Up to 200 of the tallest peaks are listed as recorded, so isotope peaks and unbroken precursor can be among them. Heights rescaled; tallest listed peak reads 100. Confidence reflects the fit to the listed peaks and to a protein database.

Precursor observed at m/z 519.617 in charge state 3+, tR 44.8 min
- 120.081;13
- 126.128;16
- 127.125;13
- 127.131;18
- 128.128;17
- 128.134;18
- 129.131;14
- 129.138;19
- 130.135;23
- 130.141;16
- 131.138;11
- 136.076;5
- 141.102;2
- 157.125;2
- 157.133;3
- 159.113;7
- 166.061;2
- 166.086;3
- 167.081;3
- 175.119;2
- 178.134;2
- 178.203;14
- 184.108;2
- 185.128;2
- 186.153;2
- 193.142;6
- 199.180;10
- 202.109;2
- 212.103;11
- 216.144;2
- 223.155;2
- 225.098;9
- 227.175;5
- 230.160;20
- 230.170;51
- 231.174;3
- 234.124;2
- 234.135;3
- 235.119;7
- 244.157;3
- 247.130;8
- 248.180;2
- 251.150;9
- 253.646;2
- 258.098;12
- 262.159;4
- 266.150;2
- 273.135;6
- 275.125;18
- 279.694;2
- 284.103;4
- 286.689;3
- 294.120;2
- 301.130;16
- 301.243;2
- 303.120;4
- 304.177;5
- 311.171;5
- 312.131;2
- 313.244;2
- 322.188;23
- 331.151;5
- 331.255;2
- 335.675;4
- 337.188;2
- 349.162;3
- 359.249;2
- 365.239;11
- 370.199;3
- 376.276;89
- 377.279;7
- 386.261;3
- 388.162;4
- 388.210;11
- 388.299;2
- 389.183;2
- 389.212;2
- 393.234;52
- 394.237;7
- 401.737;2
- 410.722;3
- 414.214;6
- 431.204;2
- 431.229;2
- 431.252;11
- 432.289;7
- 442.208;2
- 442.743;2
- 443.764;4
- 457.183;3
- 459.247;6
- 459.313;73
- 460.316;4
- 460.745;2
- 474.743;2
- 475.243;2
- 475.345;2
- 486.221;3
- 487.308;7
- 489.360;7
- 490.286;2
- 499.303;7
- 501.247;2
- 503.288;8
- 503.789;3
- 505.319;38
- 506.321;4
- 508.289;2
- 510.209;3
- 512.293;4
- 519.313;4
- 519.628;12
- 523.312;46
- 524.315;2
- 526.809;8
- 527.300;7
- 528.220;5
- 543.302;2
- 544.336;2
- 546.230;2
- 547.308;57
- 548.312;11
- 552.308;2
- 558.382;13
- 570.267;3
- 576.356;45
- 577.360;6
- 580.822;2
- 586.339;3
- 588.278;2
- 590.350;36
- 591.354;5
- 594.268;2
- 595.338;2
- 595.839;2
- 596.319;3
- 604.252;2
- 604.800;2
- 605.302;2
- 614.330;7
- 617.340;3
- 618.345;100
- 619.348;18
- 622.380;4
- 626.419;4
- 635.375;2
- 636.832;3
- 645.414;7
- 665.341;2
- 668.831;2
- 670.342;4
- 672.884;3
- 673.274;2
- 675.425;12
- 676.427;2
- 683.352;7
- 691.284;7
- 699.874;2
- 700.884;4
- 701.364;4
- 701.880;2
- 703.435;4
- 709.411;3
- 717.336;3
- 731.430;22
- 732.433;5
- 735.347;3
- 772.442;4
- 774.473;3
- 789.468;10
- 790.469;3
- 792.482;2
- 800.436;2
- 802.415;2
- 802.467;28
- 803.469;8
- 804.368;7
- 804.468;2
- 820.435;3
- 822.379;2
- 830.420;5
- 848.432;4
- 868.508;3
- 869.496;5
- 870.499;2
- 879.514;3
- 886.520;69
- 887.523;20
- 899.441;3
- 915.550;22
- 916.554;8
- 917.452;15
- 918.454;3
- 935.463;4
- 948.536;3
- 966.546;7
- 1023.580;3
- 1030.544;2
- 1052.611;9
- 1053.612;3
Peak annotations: y(1)+ = 376.276; y(2)-CH4SO+ = 459.313; cleaved tag = 230.170; y(2)+ = 523.312; reporter ion = 130.135; y(2)-CH4SO++ = 230.160; reporter ion = 129.138; reporter ion = 127.131; reporter ion = 128.134; reporter ion = 128.128; reporter ion = 126.128; reporter ion = 130.141; b(8)-H2O+ = 917.452; reporter ion = 129.131; y(3)-CH4SO+ = 558.382; immonium F = 120.081; reporter ion = 127.125; reporter ion = 131.138; a(2)+ = 199.180; a(4)+ = 499.303; y(4)-CH4SO+ = 645.414; y(1)+ isotope = 377.279; b(5)+ = 614.330; b(6)-H2O+ = 683.352; y(7)-CH4SO+ = 966.546; b(4)+ = 527.300; b(7)-H2O+ = 830.420; b(2)+ = 227.175; immonium Y = 136.076; y(3)+ = 622.380; b(8)+ = 935.463; b(7)+ = 848.432; y(2)-CH4SO+ isotope = 460.316; b(6)+ = 701.364; y(2)++ = 262.159; a(7)+ = 820.435; a(5)+ = 586.339; y(6)-CH4SO+ = 879.514; y(4)+ = 709.411; cleaved tag isotope = 231.174; b(8)-H2O+ isotope = 918.454; b(5)-H2O+ = 596.319; y(2)+ isotope = 524.315; y(7)+ = 1030.544; y(2)-NH3++ = 253.646; y(1)-NH3+ = 359.249; y(5)-CH4SO+ = 792.482
Peptide call: ILYHSSFSVM[Oxidation]K[TMT6plex]
Assignment confidence: 0.99
Competing matches: none
PTMs: oxidation on M10 and a TMT 6/10/11-plex tag on K11; Calculated mass: 1555.8271 Da; Share of listed intensity explained: 35%; Backbone bonds with an ion: 8 of 10; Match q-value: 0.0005; Protein: Sulfotransferase 1 family member D1 (Sult1d1, Q3UZZ6); Position in protein: 223-233; Measured neutral mass: 1555.829 Da

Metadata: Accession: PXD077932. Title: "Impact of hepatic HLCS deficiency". The sample was taken from Mus musculus. The proteins were cleaved with trypsin. Which instrument and fragmentation? Orbitrap Fusion Lumos and HCD.